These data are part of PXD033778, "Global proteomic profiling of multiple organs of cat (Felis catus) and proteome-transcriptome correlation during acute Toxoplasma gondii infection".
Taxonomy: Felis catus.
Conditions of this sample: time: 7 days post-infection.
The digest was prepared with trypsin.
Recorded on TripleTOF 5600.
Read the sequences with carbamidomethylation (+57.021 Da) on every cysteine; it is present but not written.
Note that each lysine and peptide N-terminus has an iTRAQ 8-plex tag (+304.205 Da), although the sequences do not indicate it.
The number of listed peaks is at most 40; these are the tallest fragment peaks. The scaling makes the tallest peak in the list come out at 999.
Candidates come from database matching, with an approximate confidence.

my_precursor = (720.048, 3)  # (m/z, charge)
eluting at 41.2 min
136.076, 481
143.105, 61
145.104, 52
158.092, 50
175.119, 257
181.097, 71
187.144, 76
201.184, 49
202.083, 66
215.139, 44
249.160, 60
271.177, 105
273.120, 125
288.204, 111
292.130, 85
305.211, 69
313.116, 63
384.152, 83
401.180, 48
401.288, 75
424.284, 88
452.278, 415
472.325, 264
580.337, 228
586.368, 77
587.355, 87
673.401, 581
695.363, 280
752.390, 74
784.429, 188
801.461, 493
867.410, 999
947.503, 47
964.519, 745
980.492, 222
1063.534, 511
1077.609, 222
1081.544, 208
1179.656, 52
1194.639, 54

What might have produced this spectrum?
FQDGDLTLYQSNAILR 99%

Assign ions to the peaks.
immonium Y 136.08; y_1-NH3 158.09; y_1 175.12; internal LT-CO 187.14; internal SN 202.08; internal LT 215.14; y_2-NH3 271.18; internal SNA 273.12; y_2 288.20; internal YQ 292.13; whole tag 305.21; internal QSNA 401.18; y_3 401.29; a_1 424.28; b_1 452.28; y_4 472.33; b_2 580.34; y_5 586.37; y_6 673.40; b_3 695.36; b_4 752.39; y_7-NH3 784.43; y_7 801.46; b_5 867.41; y_8-NH3 947.50; y_8 964.52; b_6 980.49; b_7-H2O 1063.53; y_9 1077.61; b_7 1081.54; b_8 1194.64

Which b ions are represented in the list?
b1, b2, b3, b4, b5, b6, b7 and b8.

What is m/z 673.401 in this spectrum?
m/z: 673.401 | Ion: y_6 | Description: the last 6 residues (SNAILR), charge 1+

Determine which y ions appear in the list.
y1, y2, y3, y4, y5, y6, y7, y8 and y9.

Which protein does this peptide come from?
glutathione transferase (GSTP1, A0ABI7Z468), residues 284 to 299.